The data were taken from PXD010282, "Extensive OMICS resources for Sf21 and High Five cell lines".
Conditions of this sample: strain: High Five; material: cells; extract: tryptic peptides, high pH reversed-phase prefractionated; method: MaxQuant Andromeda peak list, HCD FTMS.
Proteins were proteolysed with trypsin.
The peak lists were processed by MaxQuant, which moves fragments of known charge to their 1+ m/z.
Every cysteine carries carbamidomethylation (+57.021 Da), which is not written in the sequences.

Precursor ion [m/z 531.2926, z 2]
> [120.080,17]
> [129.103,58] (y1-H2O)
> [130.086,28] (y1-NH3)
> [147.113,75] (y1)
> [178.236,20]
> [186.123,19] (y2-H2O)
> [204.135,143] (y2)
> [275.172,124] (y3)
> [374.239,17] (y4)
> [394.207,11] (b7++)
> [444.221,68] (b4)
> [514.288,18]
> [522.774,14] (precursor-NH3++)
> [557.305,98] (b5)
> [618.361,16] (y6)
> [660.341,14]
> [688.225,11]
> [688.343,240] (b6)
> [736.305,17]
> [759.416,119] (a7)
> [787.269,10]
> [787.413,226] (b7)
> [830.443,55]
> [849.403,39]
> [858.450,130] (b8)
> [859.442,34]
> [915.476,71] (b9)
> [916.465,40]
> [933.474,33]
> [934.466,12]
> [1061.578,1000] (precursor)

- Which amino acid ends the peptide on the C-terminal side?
  K (lysine).

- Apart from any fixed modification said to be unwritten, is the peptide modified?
  The answer is no.

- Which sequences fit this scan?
  RATDIMVAGK, probability 99%

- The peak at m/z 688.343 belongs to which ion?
  m/z 688.343 is b6: the first 6 residues (RATDIM), charge 1+.

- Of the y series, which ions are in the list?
  y1, y2, y3, y4 and y6.

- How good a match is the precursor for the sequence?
  Calculated m/z 531.2922 implies an error of +0.7 ppm.